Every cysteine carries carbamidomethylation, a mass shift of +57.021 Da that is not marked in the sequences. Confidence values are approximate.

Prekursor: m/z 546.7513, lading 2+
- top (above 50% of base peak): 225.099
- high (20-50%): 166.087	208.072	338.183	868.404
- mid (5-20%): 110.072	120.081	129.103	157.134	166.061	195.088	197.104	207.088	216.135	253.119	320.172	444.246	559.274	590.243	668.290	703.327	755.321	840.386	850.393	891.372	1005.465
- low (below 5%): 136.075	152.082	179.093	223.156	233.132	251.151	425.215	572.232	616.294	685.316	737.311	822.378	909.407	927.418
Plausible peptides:
1) SHLSKDDGSF	near certain
Molecular formula: C46H69N13O18
Calculated mass: 1091.4884 Da
Mass error: -0.3 ppm
Intensity explained: 74%
Backbone bonds with an ion: 6 of 9
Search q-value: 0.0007
Protein match: Lipase lipl-5 (lipl-5, O61866)
Residues: 175-184
Taxon: Caenorhabditis elegans
Stretches of unproven order: K5-G8
Interpreted peaks: b2 225.10, b3 338.18, y1 166.09, y8 868.40, a2 197.10, y7 755.32, imm. F 120.08, imm. H 110.07, y2 253.12, y9 1005.47, y6 668.29, int SK 216.14, b8 840.39, b2-H2O 207.09, y8-H2O 850.39, int LSKD 444.25, b3-H2O 320.17, b4 425.22, int HL 251.15, b9-H2O 909.41, b9 927.42, y7-H2O 737.31, b8-H2O 822.38, int HL-CO 223.16

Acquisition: Source organism: Caenorhabditis elegans. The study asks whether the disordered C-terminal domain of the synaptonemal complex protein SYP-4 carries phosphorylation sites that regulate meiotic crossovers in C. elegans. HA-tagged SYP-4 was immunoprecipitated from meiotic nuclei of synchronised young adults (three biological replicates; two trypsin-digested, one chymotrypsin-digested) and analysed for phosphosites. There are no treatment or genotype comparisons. Sample details: strain: syp-4::ha(ie29); gfp::cosa-1(meIs8); genotype: HA-tagged SYP-4, GFP-tagged COSA-1; material: meiotic nuclei from germline; time: young adult (48 hours after L1); medium: peptone-enriched nematode growth medium with E. coli OP50; treatment: bait: anti-HA antibody (SYP-4::HA); extract: anti-HA immunoprecipitation, in-gel digestion. Digestion: chymotrypsin.